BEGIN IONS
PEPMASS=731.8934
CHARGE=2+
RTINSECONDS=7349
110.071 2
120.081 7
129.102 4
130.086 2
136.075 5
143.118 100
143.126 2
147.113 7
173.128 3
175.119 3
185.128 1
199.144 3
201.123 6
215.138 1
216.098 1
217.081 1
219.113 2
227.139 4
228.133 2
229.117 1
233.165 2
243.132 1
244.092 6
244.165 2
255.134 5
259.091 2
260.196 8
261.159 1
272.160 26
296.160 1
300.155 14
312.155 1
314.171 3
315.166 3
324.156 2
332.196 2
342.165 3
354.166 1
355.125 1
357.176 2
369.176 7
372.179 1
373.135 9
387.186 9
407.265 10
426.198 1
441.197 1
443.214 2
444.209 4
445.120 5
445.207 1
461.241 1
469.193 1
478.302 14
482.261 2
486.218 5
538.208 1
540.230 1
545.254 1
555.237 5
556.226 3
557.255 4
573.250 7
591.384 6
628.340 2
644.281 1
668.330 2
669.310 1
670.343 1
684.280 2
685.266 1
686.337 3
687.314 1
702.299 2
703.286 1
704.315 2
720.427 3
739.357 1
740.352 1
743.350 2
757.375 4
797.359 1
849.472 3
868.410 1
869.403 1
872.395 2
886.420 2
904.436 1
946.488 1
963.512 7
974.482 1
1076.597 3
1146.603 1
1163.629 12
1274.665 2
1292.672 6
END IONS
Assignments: 147.113 y1, 260.196 y2, 407.265 y3, 478.302 y4, 591.384 y5, 720.427 y6, 849.472 y7, 963.512 y8, 482.261 y8 2+, 1076.597 y9, 1163.629 y10, 1292.672 y11, 300.155 b2, 387.186 b3, 743.350 b6, 872.395 b7, 129.102 y1-H2O, 130.086 y1-NH3, 946.488 y8-NH3, 1146.603 y10-NH3, 1274.665 y11-H2O, 369.176 b3-H2O, 143.118 a1, 272.160 a2, 173.128 internal SL-CO, 185.128 internal IA, 201.123 internal SL, 215.138 internal EI-CO, 216.098 internal NE-CO, 217.081 internal ES, 219.113 internal AF, 228.133 internal LN, 233.165 internal FL-CO, 243.132 internal EI, 244.092 internal NE, 259.091 internal EE, 261.159 internal FL, 296.160 internal EIA-H2O, 314.171 internal EIA, 315.166 internal SLN, 332.196 internal IAF, 354.166 internal EEI-H2O, 355.125 internal NEE-H2O, 357.176 internal LNE, 372.179 internal EEI, 373.135 internal NEE, 443.214 internal EEIA, 444.209 internal ESLN, 461.241 internal EIAF, 486.218 internal LNEE, 120.081 imm. F
First choice: [+57.0215]-IESLNEEIAFLK
ID confidence: 85%
PTMs: carbamidomethylation on the N-terminus | Molecular formula: C66H107N15O22 | Backbone bonds with an ion: 11 of 11 | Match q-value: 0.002

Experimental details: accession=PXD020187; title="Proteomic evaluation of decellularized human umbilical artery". The sample was sourced from Homo sapiens. Conditions of this sample: material: umbilical artery; treatment: native (not decellularized). Cleaved with trypsin. MS2 spectra: HCD, acquired on LTQ.